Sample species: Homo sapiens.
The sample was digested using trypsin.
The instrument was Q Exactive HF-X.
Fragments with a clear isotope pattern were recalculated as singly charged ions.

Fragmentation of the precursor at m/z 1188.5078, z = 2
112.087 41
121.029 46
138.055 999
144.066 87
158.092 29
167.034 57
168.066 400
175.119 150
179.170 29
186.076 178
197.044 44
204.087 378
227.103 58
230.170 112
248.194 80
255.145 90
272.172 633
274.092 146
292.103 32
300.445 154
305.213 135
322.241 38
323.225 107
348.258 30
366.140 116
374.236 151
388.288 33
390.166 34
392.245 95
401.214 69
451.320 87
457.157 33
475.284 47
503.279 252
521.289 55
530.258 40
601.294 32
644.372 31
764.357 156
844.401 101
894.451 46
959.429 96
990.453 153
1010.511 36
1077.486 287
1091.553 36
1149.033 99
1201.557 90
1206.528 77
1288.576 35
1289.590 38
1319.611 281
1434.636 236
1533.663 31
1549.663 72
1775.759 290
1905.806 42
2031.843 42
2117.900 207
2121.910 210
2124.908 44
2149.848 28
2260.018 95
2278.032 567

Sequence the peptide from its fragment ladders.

The precursor sits at m/z 1188.5078 with charge 2+, so the neutral mass is 2375.001 Da.

y series from the C-terminal end, starting value H2O + H+ (19.018):
y1 175.119: +156.101 = R
y2 272.172: +97.053 = P
y3 401.214: +129.042 = E
y4 530.258: +129.044 = E
y5 601.294: +71.036 = A
y6 764.357: +163.063 = Y
y8 990.453: +226.096 = a gap consistent with E + P
y9 1077.486: +87.033 = S
y10 1206.528: +129.042 = E
y11 1319.611: +113.083 = L/I
y12 1434.636: +115.025 = D
y13 1549.663: +115.027 = D
y15 1775.759: +226.096 = a gap consistent with E + P
Spacing between the final y ion and MH+: 600.25 = a stretch that the mass alone does not identify

Reading, N- to C-terminus: [600.25][226.096]DDLES[226.096]YAEEPR (unresolved stretches are given as masses). Any L could be I.

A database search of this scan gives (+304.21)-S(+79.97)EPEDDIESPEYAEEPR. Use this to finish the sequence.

Gap 600.25 -> (+304.21)-S(+79.97)E (600.248)
Gap 226.096 -> PE (226.095)
Gap 226.096 -> PE (226.095)
Whole peptide: calculated 2375.001 Da, measured 2375.001.

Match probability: 0.99
Peak labels: Imm-R-NH3 at 112.087, y1-NH3 at 158.092, y1 at 175.119, y2-NH3 at 255.145, y2 at 272.172, whole tag at 305.213, internal-PEY at 390.166, y3 at 401.214, internal-PEDD at 457.157, b2-H3PO4 at 503.279, y4 at 530.258, y5 at 601.294, y6 at 764.357, b5-H3PO4 at 844.401, b6-H3PO4 at 959.429, y8 at 990.453, y9 at 1077.486, b8-H3PO4 at 1201.557, y10 at 1206.528, b9-H3PO4 at 1288.576, b9-H3PO4 iso1 at 1289.590, y11 at 1319.611, y12 at 1434.636, y13 at 1549.663, y15 at 1775.759